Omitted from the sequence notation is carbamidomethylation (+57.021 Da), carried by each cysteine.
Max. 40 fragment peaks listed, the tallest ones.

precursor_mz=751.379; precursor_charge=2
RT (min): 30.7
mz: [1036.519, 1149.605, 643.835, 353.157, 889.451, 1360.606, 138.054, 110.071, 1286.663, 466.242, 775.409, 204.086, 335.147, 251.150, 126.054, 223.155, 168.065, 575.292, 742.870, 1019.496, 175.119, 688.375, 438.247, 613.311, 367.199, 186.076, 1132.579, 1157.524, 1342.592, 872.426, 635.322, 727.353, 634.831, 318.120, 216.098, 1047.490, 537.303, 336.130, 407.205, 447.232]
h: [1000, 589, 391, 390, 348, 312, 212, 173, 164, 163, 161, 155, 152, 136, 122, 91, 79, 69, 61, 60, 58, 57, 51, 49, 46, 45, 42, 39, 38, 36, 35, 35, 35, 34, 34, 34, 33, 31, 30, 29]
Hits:
#1 SQHLFNSIQNSAR (0.99)
Mods: none
Matched intensity: 79%
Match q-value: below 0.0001
Protein: Eukaryotic translation initiation factor 3 subunit L (TGME49_273460, A0A125YVE4)
Precursor neutral mass: 1500.743 Da
Stretches of unproven order: S1-Q2, N10-A12
Fragment assignments:
175.119 y1
447.232 y4
575.292 y5
688.375 y6
775.409 y7
889.451 y8
1036.519 y9
1149.605 y10
1286.663 y11
643.835 y11++
216.098 b2
353.157 b3
466.242 b4
613.311 b5
727.353 b6
872.426 y8-NH3
1019.496 y9-NH3
1132.579 y10-NH3
634.831 y11-H2O++
635.322 y11-NH3++
335.147 b3-H2O
336.130 b3-NH3
438.247 a4
742.870 precursor-NH3++
223.155 internal HL-CO
251.150 internal HL
110.071 immonium H

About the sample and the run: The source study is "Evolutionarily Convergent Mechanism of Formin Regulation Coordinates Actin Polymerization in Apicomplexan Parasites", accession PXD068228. Origin (species): Toxoplasma gondii ME49. Sample details: strain: ME49; extract: in-gel tryptic digest. Digestion: trypsin. Instrument: Orbitrap Eclipse.